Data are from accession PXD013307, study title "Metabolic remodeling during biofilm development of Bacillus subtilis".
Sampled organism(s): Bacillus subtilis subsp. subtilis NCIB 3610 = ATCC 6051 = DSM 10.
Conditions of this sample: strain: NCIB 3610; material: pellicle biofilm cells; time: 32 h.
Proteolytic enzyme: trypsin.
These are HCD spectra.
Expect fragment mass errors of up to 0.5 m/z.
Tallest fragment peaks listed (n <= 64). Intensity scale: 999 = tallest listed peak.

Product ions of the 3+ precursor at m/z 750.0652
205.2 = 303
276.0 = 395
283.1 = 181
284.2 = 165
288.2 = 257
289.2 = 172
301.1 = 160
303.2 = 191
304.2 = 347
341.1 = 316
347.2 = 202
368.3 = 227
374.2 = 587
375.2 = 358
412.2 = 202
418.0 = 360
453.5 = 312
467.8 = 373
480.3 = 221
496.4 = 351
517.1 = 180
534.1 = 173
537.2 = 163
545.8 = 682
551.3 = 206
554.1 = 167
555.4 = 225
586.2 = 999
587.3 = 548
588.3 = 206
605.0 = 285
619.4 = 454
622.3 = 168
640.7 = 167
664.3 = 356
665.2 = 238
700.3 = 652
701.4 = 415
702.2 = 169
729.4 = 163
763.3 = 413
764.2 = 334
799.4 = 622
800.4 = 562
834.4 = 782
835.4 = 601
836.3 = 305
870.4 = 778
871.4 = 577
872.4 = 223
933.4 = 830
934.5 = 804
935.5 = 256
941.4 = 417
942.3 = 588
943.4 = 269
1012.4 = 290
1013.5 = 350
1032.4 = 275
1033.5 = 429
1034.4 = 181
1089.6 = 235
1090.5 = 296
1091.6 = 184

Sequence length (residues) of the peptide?
Length: 23 residues.

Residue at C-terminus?
It is lysine (K).

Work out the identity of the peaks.
mz,ion
303.2,y3
374.2,y4
586.2,y6
700.3,y7
799.4,y8
870.4,y9
941.4,y10
1012.4,y11
664.3,b6
763.3,b7
834.4,b8
933.4,b9
545.8,b11²⁺
1032.4,b10 or y21²⁺

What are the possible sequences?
{"ALVDHQVAVVGM[Oxidation]AAAVNPDAGVK": "99%"}

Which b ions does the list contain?
b6, b7, b8, b9 and b11.

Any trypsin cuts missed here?
Count: 0.

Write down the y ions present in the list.
y3, y4, y6, y7, y8, y9, y10 and y11.

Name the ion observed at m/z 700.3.
m/z: 700.3 | Ion: y7 | Description: the last 7 residues (NPDAGVK), charge 1+